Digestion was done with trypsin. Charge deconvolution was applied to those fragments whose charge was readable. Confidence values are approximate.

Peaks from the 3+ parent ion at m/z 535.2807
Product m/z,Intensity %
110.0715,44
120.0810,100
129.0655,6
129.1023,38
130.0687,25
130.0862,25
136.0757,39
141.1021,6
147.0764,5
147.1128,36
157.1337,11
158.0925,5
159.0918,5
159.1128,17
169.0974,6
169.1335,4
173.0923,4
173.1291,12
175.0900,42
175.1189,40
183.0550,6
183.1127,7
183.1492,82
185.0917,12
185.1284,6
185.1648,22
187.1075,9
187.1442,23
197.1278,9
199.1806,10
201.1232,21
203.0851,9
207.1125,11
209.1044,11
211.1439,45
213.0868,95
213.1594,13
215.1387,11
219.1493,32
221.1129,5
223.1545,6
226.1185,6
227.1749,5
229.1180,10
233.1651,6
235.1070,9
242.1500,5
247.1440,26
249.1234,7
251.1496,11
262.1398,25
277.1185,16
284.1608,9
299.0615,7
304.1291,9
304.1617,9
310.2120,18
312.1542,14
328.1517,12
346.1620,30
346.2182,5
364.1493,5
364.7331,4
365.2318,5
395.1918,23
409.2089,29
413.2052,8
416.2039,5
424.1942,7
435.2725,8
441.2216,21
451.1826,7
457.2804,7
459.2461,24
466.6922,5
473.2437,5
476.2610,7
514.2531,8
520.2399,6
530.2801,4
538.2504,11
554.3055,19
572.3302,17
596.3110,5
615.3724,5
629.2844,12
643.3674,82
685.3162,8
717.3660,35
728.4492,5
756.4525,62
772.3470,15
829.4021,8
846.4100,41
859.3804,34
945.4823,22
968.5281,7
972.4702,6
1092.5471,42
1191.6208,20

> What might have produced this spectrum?
MAPIVFVEYLHER - 90% or MAPLVFVEYLHER - 10%
Mass alone cannot separate the I and L versions.

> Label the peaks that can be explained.
| m/z | ion |
|---|---|
| 175.1189 | y1 |
| 304.1617 | y2 |
| 441.2216 | y3 |
| 221.1129 | y3(2+) |
| 554.3055 | y4 |
| 717.3660 | y5 |
| 846.4100 | y6 |
| 945.4823 | y7 |
| 473.2437 | y7(2+) |
| 1092.5471 | y8 |
| 1191.6208 | y9 |
| 596.3110 | y9(2+) |
| 203.0851 | b2 |
| 158.0925 | y1-NH3 |
| 424.1942 | y3-NH3 |
| 175.0900 | a2 |
| 310.2120 | int(PIV) |
| 457.2804 | int(PIVF) |
| 110.0715 | H immonium |
| 120.0810 | F immonium |
| 136.0757 | Y immonium |

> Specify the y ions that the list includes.
y1, y2, y3, y4, y5, y6, y7, y8 and y9.

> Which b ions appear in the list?
b2.